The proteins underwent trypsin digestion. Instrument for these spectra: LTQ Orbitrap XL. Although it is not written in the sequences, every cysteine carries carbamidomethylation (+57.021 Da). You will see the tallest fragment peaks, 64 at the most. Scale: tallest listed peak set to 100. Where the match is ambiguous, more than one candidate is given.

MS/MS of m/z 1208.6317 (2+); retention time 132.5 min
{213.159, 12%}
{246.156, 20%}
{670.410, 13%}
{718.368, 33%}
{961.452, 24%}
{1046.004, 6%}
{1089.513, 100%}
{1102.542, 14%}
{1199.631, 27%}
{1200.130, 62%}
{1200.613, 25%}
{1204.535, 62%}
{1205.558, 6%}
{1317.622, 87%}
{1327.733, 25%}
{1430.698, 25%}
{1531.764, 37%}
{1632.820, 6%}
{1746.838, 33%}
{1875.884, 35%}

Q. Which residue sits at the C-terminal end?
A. R (arginine).

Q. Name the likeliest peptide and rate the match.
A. VILSKENTTIIDGAGADTEIEAR (prob. 99%)

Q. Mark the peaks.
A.
b2	213.16
y2	246.16
b6	670.41
y6	718.37
y9	961.45
y20(2+)	1046.00
y11	1089.51
y21(2+)	1102.54
prec-H2O(2+)	1199.63
prec-NH3(2+)	1200.13
y12	1204.54
y13	1317.62
b12	1327.73
y14	1430.70
y15	1531.76
y16	1632.82
y17	1746.84
y18	1875.88

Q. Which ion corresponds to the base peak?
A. m/z 1089.513 is identified as y11, representing the last 11 residues (GAGADTEIEAR), charge 1+.

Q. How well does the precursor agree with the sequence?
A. Theoretical m/z 1208.6319; mass error -0.2 ppm.